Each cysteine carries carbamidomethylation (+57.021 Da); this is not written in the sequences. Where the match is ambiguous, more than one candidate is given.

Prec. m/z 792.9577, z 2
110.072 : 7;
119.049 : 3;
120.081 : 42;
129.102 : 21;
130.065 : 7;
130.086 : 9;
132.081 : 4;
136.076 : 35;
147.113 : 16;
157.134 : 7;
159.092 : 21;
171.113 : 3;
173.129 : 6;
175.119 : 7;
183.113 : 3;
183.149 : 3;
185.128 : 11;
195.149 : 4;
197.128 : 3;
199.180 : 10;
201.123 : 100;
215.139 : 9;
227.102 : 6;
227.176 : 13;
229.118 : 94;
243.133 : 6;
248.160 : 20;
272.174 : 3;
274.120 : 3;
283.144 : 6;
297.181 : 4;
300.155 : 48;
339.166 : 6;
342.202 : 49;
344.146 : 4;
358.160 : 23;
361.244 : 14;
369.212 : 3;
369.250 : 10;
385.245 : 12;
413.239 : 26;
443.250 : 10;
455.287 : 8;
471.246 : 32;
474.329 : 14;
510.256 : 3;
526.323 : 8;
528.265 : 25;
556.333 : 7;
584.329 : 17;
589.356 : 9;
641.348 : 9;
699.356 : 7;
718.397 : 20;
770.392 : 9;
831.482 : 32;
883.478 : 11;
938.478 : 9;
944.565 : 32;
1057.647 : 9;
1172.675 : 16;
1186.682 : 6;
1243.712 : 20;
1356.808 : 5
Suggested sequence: DIIADIIIEDIITK (confident)
Elemental formula: C72H125N15O24 | Calculated monoisotopic mass: 1583.9022 Da | Mass error: -0.8 ppm | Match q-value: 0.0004 | From protein: Conserved oligomeric Golgi complex subunit 2, putative (PF3D7_1130500, Q8II59) | Residues: 878-891 | Species: Plasmodium falciparum
Explained peaks: y1-H2O = 129.102 | y1-NH3 = 130.086 | y1 = 147.113 | int(IA-CO) = 157.134 | int(IA) = 185.128 | int(IT-H2O) = 197.128 | int(II-CO) = 199.180 | a2 = 201.123 | int(IT) = 215.139 | int(II) = 227.176 | b2 = 229.118 | int(IE) = 243.133 | y2 = 248.160 | int(IAD) = 300.155 | b3 = 342.202 | int(IED) = 358.160 | y3 = 361.244 | a4 = 385.245 | b4 = 413.239 | int(DIIT) = 443.250 | int(DIII) = 455.287 | int(IIED) = 471.246 | y4 = 474.329 | b5-H2O = 510.256 | b5 = 528.265 | y5 = 589.356 | b6 = 641.348 | y6 = 718.397 | y7 = 831.482 | y8 = 944.565 | y9 = 1057.647 | y10 = 1172.675 | y11 = 1243.712 | y12 = 1356.808

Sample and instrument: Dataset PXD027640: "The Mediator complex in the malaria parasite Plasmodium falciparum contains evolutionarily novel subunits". Derived from Plasmodium falciparum 3D7. Recorded for this sample: strain: 3D7; genotype: PfMed31 HA-tagged; treatment: bait: PfMed31-HA. Protease used: trypsin. Note that the instrument was Q Exactive.